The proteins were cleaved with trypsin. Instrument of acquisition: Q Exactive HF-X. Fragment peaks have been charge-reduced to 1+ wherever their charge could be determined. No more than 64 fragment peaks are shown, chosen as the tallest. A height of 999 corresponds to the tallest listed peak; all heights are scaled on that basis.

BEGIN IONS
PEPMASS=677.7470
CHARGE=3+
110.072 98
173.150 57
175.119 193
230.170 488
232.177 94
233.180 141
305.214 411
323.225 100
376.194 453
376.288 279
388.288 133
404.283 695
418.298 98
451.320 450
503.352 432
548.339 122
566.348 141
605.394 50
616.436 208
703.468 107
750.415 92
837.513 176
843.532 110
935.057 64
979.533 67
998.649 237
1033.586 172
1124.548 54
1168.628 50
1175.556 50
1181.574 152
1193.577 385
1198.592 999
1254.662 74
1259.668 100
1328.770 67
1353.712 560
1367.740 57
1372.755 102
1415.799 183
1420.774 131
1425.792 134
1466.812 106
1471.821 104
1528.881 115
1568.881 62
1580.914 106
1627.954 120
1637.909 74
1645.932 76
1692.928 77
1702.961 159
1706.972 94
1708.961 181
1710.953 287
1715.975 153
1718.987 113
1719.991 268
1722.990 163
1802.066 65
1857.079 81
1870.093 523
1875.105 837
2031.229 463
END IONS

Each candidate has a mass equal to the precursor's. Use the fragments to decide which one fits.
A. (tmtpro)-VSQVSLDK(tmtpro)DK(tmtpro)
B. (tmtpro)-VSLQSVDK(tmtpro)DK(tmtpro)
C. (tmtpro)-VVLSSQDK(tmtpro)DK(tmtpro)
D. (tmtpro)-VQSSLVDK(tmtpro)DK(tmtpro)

Choose C, (tmtpro)-VVLSSQDK(tmtpro)DK(tmtpro). b and y ions that find a matching peak: 7 for A, 7 for B, 13 for C and 7 for D.

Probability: 0.99
Marked peaks:
ion	m/z
b1	404.283
parent	2031.229
y1	451.320
b2	503.352
tag ion	305.214
a1	376.288
y3	998.649
b3	616.436
y7	1415.799
b7	1033.586
y2	566.348
y2-H2O	548.339
y9	1627.954
y8	1528.881
b4	703.468
b9	1580.914
y6	1328.770